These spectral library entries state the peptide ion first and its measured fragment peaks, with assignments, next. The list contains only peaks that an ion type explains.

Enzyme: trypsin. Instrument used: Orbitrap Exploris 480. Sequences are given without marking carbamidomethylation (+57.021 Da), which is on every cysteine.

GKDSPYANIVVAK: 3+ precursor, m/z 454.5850
129.102  41 y1-H2O
130.086  10 y1-NH3
136.076  100 Y immonium
147.113  25 y1
186.124  5 b2
218.150  45 y2
234.117  7 b5-H2O++
283.141  6 b3-H2O
299.172  9 internal ANI
317.218  48 y3
327.203  20 internal NIV
351.167  23 b7-H2O++
370.173  5 b4-H2O
388.182  29 b4
398.240  10 internal ANIV
416.287  68 y4
426.272  8 internal NIVV
446.204  8 internal PYAN
463.182  5 internal DSPY
467.224  10 b5-H2O
485.235  50 b5
529.371  27 y5
620.304  50 a6
626.388  7 y6-NH3
630.290  11 b6-H2O
643.413  43 y6
648.298  38 b6
691.342  17 a7
697.423  19 y7-NH3
701.323  5 b7-H2O
714.451  35 y7
719.338  18 b7
816.345  6 b8-NH3
833.376  29 b8
Confidence in the match: near certain, 99%

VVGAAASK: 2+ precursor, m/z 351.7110
129.066  2 internal GA
129.102  7 y1-H2O
130.086  3 y1-NH3
143.081  1 internal AA
147.113  7 y1
171.149  59 a2
199.144  10 b2
200.103  13 internal GAA
216.134  5 y2-H2O
228.134  3 internal VGA
234.145  19 y2
256.166  1 b3
271.140  7 internal GAAA
287.171  2 y3-H2O
299.171  2 internal VGAA
305.182  12 y3
358.208  1 y4-H2O
376.219  10 y4
447.256  5 y5
486.266  5 y6-H2O
504.277  100 y6
603.345  34 y7
Confidence in the match: near certain, 99%

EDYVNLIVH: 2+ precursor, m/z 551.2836
110.071  21 H immonium
136.076  100 Y immonium
156.077  62 y1
185.165  24 internal IV-CO
200.140  8 internal NL-CO
213.160  16 internal IV
214.119  7 internal VN
217.082  9 a2
227.067  14 b2-H2O
228.134  16 internal NL
235.144  14 internal YV-CO
237.135  6 y2-H2O
245.077  26 b2
251.103  5 internal DY-CO
255.146  45 y2
263.140  3 internal YV
279.098  2 internal DY
327.203  13 internal VNL
341.218  26 internal NLI
368.230  16 y3
377.182  7 internal YVN
390.130  9 b3-H2O
408.141  7 b3
440.287  13 internal VNLI
481.313  13 y4
489.199  3 b4-H2O
490.267  5 internal YVNL
578.329  9 y5-NH3
595.356  42 y5
694.425  21 y6
716.327  2 b6-H2O
857.489  7 y7
Confidence in the match: near certain, 99%

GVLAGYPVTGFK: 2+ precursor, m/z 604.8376
120.081  15 F immonium
129.102  41 a2
130.086  4 y1-NH3
136.076  77 Y immonium
147.113  12 y1
157.097  20 b2
157.133  12 internal LA-CO
169.134  8 internal PV-CO
173.128  3 internal VT-CO
185.128  13 internal LA
197.128  7 internal PV
201.124  4 internal VT
242.150  9 internal LAG
270.182  31 b3
280.166  9 internal PVT-H2O
294.182  4 y2
298.176  7 internal PVT
351.203  12 y3
452.250  31 y4
461.241  3 y9-H2O++
502.265  6 internal PVTGF
551.320  4 y5
630.361  3 y6-H2O
648.371  100 y6
811.433  20 y7
868.456  84 y8
939.493  93 y9
1052.579  16 y10
Confidence in the match: near certain, 99%

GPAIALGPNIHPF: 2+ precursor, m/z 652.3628
110.071  9 H immonium
120.081  10 F immonium
127.087  24 a2
155.081  44 b2
226.119  100 b3
263.139  24 y2
269.125  4 internal GPN
282.181  6 internal PAI
311.208  43 a4
325.187  7 internal PNI
339.202  12 b4
353.219  5 internal PAIA
369.249  7 internal AIAL
382.210  8 internal LGPN
382.243  25 a5
400.197  27 y3
410.239  26 b5
462.245  17 internal PNIH
495.329  13 a6
513.283  4 y4
523.324  6 b6
724.377  29 y6
781.398  77 y7
894.483  53 y8
965.519  99 y9
1041.581  5 b11
1078.606  22 y10
1149.644  13 y11
Confidence in the match: near certain, 99%